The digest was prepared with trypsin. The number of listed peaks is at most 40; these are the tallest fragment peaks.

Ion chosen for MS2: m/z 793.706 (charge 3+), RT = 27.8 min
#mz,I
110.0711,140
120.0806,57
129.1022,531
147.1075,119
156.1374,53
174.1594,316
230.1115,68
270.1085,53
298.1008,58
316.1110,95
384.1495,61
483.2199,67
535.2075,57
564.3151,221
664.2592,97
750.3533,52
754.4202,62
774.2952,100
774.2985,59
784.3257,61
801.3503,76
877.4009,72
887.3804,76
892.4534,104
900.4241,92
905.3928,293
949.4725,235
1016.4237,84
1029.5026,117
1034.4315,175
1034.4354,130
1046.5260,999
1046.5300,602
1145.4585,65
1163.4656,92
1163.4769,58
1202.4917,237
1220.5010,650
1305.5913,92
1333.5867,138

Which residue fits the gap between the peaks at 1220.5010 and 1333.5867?
The residue mass of leucine or isoleucine (L/I) is 113.0841, which matches the gap of 113.0857.

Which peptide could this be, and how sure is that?
#1 EMHHEQLEEGLPGDNVGFNVK	high

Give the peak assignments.
immonium H 110.07, immonium F 120.08, y_1-H2O 129.10, internal-PGD 270.11, internal-EEG-H2O 298.10, internal-EEG 316.11, internal-PGDN 384.15, internal-PGDNV 483.22, b_4 535.21, y_5 564.32, b_6-H2O 774.30, a_7 877.40, b_7-H2O 887.38, y_8 892.45, b_7 905.39, y_9 949.47, b_8-H2O 1016.42, y_10-NH3 1029.50, b_8 1034.44, y_10 1046.53, b_9-H2O 1145.46, b_9 1163.48, b_10-H2O 1202.49, b_10 1220.50, a_11 1305.59, b_11 1333.59